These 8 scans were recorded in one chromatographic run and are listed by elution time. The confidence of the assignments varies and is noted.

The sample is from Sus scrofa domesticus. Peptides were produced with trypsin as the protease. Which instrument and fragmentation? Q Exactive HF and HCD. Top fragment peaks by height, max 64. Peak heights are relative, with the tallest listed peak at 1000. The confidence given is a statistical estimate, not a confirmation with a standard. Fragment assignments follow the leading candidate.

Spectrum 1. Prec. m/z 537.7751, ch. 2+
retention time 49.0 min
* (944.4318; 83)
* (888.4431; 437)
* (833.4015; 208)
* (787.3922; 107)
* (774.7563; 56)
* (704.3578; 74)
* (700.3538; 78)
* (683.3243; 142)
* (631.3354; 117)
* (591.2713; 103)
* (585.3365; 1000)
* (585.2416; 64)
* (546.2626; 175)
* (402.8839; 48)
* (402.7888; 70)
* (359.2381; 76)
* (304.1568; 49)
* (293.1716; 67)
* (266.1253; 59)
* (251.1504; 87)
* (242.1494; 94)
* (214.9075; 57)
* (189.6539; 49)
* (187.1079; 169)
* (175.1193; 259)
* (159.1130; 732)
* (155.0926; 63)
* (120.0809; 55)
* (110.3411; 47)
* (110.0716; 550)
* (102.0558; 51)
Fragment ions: 585.3365 y5, 159.1130 a2, 888.4431 y8, 175.1193 y1, 187.1079 b2, 787.3922 y7, 359.2381 y3, 293.1716 y5^2, 102.0558 imm. E
Sequence: SVTSDPELAR (confidence 0.99)
PTMs: none
Molecular formula: C44H75N13O18
Error: +0.3 ppm
Explained intensity: 55%

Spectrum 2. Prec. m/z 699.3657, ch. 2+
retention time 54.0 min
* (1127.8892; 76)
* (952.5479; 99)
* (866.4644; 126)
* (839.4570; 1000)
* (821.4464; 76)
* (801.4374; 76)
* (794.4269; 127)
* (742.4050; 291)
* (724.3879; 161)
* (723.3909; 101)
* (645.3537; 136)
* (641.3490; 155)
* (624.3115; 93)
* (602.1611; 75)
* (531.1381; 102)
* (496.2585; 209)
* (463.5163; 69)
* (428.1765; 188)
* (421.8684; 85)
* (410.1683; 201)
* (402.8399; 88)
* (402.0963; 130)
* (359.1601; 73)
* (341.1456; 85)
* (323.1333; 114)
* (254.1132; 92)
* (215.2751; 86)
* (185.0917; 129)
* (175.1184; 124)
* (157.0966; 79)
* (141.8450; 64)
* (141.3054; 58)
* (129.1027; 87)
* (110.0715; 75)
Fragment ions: 839.4570 y9, 742.4050 y8, 428.1765 b5-18, 724.3879 y8-18, 645.3537 y7, 185.0917 b2, 952.5479 y10, 254.1132 b3-18, 129.1027 y1-18, 341.1456 b4-18, 157.0966 a2, 821.4464 y9-18, 359.1601 b4
Sequence: SPSSSIPPPSAGSVK (confidence 0.90)
PTMs: none
Molecular formula: C60H100N16O22
Error: -2.1 ppm
Explained intensity: 53%

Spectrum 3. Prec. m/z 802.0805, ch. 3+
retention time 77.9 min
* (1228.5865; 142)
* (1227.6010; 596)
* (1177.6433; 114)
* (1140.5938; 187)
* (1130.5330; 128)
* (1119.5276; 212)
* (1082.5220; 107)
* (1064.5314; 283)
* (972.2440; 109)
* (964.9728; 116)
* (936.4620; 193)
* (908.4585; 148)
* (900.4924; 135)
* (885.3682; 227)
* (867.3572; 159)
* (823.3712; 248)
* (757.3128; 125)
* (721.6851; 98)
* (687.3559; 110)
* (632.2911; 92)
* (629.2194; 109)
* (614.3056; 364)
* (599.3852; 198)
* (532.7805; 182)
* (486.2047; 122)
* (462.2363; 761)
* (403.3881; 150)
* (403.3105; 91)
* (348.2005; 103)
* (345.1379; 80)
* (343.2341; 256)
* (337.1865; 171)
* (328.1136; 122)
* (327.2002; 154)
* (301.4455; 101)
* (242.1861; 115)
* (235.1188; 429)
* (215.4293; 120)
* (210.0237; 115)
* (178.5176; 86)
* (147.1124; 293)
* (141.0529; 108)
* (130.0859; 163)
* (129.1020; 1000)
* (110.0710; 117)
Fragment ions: 129.1020 y1-18, 1227.6010 y10, 614.3056 y10^2, 147.1124 y1, 343.2341 y3, 599.3852 y5, 532.7805 b9^2, 130.0859 y1-17, 900.4924 y7, 1130.5330 y9, 757.3128 internal-PDDWDK, 328.1136 internal-PDD, 110.0710 imm. H, 964.9728 y16^2, 242.1861 b2, 1177.6433 b10, 629.2194 internal-PDDWD, 348.2005 internal-PHL, 721.6851 y18^3, 345.1379 internal-SQE
Sequence: IKPHLMSQELPDDWDKQPVK (confidence 0.90)
PTMs: none
Molecular formula: C108H170N28O32S
Error: -2.5 ppm
Explained intensity: 49%

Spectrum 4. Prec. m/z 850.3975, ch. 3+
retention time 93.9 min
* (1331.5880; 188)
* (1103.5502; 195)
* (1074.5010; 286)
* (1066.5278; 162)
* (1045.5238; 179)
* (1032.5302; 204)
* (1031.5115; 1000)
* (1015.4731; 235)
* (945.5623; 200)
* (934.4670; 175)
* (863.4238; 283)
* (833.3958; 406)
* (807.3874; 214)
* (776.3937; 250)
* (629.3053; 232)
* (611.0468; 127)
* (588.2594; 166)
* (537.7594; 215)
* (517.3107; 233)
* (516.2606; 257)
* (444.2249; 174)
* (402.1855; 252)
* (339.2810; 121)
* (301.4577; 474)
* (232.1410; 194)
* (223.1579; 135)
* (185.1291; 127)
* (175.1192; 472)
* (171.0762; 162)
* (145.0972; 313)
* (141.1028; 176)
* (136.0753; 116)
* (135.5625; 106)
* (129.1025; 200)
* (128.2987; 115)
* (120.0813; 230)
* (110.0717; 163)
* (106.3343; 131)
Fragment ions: 1031.5115 y11, 175.1192 y1, 863.4238 y9, 516.2606 y11^2, 776.3937 y8, 1015.4731 b10, 517.3107 y5, 120.0813 imm. F, 934.4670 y10, 588.2594 b11^2, 110.0717 imm. H, 185.1291 b2
Sequence: LASGEHMAAFC(cam)LTEPASGSDAASIR (confidence 0.90)
PTMs: carbamidomethylation on C11
Molecular formula: C106H169N31O38S2
Error: +0.8 ppm
Explained intensity: 40%

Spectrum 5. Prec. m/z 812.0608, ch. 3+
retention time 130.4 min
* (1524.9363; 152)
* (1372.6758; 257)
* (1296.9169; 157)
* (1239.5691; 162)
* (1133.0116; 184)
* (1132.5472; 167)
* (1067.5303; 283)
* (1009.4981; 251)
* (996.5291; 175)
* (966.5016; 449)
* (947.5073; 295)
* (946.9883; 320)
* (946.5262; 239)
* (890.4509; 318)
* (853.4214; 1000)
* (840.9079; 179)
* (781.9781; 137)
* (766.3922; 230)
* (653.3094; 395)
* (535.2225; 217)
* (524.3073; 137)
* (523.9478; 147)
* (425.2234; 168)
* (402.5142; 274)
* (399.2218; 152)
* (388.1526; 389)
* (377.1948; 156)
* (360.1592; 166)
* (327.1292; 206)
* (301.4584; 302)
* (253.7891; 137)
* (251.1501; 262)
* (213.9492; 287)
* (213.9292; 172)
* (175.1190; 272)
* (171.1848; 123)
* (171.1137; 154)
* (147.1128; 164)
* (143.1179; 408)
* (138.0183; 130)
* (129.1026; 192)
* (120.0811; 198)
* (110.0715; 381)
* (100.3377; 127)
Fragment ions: 853.4214 y7, 966.5016 y8, 143.1179 a2, 653.3094 y5, 175.1190 y1, 766.3922 y6, 120.0811 imm. F, 1132.5472 y19^2, 1239.5691 b11, 377.1948 y3, 171.1137 b2
Sequence: AVSGYRDPYTEQTISLFEAMR (confidence 0.90)
PTMs: none
Molecular formula: C107H164N28O35S
Error: -1.2 ppm
Explained intensity: 34%

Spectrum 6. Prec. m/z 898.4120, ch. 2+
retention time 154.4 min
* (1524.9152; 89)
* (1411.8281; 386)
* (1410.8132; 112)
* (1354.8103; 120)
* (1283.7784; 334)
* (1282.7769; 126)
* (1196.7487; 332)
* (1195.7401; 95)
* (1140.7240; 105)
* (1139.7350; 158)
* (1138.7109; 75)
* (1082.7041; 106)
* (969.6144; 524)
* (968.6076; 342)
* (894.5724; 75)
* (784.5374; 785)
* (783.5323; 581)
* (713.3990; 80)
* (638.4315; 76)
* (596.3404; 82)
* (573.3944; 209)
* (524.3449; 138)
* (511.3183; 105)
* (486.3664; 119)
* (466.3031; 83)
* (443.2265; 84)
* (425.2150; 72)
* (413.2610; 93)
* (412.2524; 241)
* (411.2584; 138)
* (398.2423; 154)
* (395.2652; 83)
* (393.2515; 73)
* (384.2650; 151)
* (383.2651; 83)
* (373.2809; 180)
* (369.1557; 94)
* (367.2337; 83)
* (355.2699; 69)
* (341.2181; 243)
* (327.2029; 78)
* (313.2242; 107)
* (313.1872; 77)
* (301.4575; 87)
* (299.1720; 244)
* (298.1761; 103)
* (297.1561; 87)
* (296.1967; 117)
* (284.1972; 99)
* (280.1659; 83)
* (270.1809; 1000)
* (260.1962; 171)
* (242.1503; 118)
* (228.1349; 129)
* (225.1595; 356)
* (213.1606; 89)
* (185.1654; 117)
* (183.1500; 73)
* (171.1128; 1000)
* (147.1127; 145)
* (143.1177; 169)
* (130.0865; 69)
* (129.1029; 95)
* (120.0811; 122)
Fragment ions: 260.1962 y2, 147.1127 y1, 120.0811 imm. F, 129.1029 y1-18, 369.1557 b3, 130.0865 y1-17
Sequence: (pyro)-QAWFIDNEEQEYIK (confidence 0.60)
Another precursor seems to contribute: VAVLGASGGIGQPLSLLLK (2+), giving 171.1128 b2, 270.1809 b3, 373.2809 y3, 383.2651 b4, 486.3664 y4, 573.3944 y5, 783.5323 y7, 968.6076 y9, 1195.7401 y12, 1282.7769 y13

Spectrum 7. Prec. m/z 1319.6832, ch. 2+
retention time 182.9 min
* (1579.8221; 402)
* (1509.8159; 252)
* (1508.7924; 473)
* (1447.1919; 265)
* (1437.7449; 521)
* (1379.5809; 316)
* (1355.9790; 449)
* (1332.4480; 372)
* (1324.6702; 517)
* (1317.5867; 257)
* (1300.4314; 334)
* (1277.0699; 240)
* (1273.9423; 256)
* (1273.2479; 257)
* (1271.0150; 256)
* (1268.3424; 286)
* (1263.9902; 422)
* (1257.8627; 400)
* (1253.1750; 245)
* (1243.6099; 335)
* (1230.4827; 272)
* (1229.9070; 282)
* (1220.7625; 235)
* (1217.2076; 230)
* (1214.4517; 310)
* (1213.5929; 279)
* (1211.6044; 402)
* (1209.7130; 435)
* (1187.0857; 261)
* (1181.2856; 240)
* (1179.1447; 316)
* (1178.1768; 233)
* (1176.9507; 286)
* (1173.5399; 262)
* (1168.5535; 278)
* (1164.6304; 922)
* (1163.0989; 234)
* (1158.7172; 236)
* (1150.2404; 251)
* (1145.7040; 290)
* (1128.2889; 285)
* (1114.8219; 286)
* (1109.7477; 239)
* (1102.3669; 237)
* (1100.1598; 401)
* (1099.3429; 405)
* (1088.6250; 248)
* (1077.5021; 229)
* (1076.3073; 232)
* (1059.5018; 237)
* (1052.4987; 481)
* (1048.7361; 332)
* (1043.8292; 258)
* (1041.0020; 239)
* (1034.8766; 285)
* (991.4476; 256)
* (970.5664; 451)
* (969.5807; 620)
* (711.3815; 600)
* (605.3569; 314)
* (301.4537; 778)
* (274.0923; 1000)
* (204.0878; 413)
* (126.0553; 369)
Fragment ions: 1164.6304 y10, 711.3815 y5, 1437.7449 y12, 1324.6702 y11, 1508.7924 y13, 1579.8221 y14
Sequence: FGEGLLEAELAALC(cam)PATLAPYYLR (confidence 0.90)
PTMs: carbamidomethylation on C14
Molecular formula: C122H188N28O35S
Error: +0.2 ppm
Explained intensity: 15%
Protein match: Heat shock protein beta-6 (HSPB6, A0A4X1TIY7)
Position in protein: 33-56
Organism: Sus scrofa

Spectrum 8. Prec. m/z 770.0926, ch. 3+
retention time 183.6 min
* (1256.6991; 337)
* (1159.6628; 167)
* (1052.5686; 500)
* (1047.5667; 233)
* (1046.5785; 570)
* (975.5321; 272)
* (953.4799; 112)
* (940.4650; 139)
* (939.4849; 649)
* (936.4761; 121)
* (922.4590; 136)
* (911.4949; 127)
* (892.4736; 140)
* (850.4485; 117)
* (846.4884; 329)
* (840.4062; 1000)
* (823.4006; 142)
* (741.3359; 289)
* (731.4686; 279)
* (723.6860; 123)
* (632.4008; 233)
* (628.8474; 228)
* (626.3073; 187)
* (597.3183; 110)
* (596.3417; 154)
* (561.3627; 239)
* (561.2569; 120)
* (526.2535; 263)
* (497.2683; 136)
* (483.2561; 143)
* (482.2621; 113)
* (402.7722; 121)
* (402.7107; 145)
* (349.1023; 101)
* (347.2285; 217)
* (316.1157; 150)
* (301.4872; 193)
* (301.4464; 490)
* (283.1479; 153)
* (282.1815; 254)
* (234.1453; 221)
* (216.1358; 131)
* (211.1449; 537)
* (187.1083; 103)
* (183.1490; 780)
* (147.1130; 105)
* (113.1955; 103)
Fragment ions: 840.4062 b8, 183.1490 internal-LP-28, 939.4849 b9, 1046.5785 y10, 211.1449 internal-LP, 1052.5686 b10, 1256.6991 y12, 846.4884 y8, 731.4686 y7, 975.5321 y9, 526.2535 internal-PLAED, 282.1815 internal-PLA, 561.3627 y5, 1047.5667 y20-18^2, 632.4008 y6, 628.8474 y12^2, 234.1453 y2, 347.2285 y3, 1159.6628 y11, 596.3417 b6, 316.1157 internal-AED, 483.2561 b5, 922.4590 b9-17, 216.1358 y2-18, 147.1130 y1
Sequence: VPTANLEDVLPLAEDVATILSK (confidence 0.99)
PTMs: none
Molecular formula: C103H174N24O35
Error: -0.6 ppm
Explained intensity: 71%
Protein match: Vitamin D-binding protein (GC, A0A8D0T3D6)
Position in protein: 255-276
Organism: Sus scrofa